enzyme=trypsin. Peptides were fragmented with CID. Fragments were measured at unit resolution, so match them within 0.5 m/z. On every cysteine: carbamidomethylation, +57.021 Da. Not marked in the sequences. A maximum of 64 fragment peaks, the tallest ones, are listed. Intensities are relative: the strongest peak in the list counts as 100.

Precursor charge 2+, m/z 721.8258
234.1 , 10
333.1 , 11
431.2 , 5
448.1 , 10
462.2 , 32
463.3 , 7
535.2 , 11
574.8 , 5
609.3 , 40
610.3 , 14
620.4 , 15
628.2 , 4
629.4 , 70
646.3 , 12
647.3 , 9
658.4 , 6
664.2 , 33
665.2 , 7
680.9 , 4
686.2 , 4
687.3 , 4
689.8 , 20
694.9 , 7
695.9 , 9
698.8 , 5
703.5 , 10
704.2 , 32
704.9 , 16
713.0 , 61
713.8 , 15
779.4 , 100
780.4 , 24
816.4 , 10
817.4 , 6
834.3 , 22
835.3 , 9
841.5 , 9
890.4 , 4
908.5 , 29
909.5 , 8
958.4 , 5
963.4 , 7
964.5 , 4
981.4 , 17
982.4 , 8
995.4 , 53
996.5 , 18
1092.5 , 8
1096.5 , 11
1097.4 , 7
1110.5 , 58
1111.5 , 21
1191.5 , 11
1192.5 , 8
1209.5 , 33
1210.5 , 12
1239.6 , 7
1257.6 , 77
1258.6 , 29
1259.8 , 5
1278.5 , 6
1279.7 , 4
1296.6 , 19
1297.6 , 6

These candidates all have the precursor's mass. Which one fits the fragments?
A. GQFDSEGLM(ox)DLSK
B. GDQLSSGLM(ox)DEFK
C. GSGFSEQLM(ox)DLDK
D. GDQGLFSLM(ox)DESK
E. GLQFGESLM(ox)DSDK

A: GQFDSEGLM(ox)DLSK. The counts of b and y ions that match are 18 for A, 1 for B, 1 for C, 4 for D and 1 for E.

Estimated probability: 99%
Ions assigned: y(2)+ = 234.1; y(4)+ = 462.2; y(5)+ = 609.3; y(7)+ = 779.4; y(8)+ = 908.5; y(9)+ = 995.4; y(10)+ = 1110.5; y(11)+ = 1257.6; y(11)++ = 629.4; b(3)+ = 333.1; b(4)+ = 448.1; b(5)+ = 535.2; b(6)+ = 664.2; b(8)+ = 834.3; b(9)+ = 981.4; b(10)+ = 1096.5; b(11)+ = 1209.5; b(12)+ = 1296.6; y(8)-H2O+ = 890.4; y(10)-H2O+ = 1092.5; y(11)-H2O+ = 1239.6; y(11)-H2O++ = 620.4; b(4)-NH3+ = 431.2; b(6)-H2O+ = 646.3; b(7)-NH3+ = 704.2; b(8)-H2O+ = 816.4; b(9)-H2O+ = 963.4; b(11)-H2O+ = 1191.5; b(12)-H2O+ = 1278.5; prec-H2O++ = 713.0; y(4)+ iso1 = 463.3; y(5)+ iso1 = 610.3; b(6)+ iso1 = 665.2; y(7)+ iso1 = 780.4; b(8)+ iso1 = 835.3; y(8)+ iso1 = 909.5; b(9)+ iso1 = 982.4; y(9)+ iso1 = 996.5; b(10)+ iso1 = 1097.4; y(10)+ iso1 = 1111.5; b(11)+ iso1 = 1210.5; y(11)+ iso1 = 1258.6; b(12)+ iso1 = 1297.6